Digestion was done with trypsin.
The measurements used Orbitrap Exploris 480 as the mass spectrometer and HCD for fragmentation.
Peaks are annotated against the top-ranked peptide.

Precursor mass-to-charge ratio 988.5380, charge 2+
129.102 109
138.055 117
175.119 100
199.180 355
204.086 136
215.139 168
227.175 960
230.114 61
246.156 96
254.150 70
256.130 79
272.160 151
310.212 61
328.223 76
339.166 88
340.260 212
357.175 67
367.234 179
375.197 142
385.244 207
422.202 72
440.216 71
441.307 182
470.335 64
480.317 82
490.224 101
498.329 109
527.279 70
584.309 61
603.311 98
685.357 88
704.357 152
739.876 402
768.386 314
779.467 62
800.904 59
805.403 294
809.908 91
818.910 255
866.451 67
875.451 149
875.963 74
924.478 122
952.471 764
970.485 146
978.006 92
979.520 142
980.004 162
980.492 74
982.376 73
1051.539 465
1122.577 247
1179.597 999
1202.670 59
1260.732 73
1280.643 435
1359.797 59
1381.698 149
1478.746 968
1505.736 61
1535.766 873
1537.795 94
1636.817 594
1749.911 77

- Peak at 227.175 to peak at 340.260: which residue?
  Peak-to-peak difference 113.085; matches leucine or isoleucine (L/I), residue mass 113.084.

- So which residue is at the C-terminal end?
  Arginine, R.

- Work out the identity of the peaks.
  175.119 -> y1+, 199.180 -> a2+, 215.139 -> internal-IT, 227.175 -> b2+, 230.114 -> internal-TGA, 246.156 -> y2+, 254.150 -> internal-ITG-H2O, 256.130 -> internal-TGP, 272.160 -> internal-ITG, 310.212 -> internal-LIT-H2O, 328.223 -> internal-LIT, 340.260 -> b3+, 357.175 -> internal-TGPT, 375.197 -> y3+, 385.244 -> internal-LITG, 441.307 -> b4+, 470.335 -> a5+, 480.317 -> b5-H2O+, 490.224 -> y4+, 498.329 -> b5+, 527.279 -> internal-PTTGAV, 603.311 -> y5+, 704.357 -> y6+, 739.876 -> y14++, 768.386 -> y15++, 779.467 -> b8-H2O+, 805.403 -> y7+, 809.908 -> y16-H2O++, 818.910 -> y16++, 866.451 -> y17-H2O++, 875.451 -> y17++, 952.471 -> y8+, 1051.539 -> y9+, 1122.577 -> y10+, 1179.597 -> y11+, 1280.643 -> y12+, 1381.698 -> y13+, 1478.746 -> y14+, 1535.766 -> y15+, 1636.817 -> y16+, 1749.911 -> y17+

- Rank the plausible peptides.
  LLITGPTTGAVFTTLDEAR (99%)

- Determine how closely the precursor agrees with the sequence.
  The calculated m/z equals 988.5386; accordingly, the error equals -0.6 ppm.

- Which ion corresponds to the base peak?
  The identity of the m/z 1179.597 peak is y11+: the last 11 residues (GAVFTTLDEAR), charge 1+.

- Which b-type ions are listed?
  b2, b3, b4 and b5.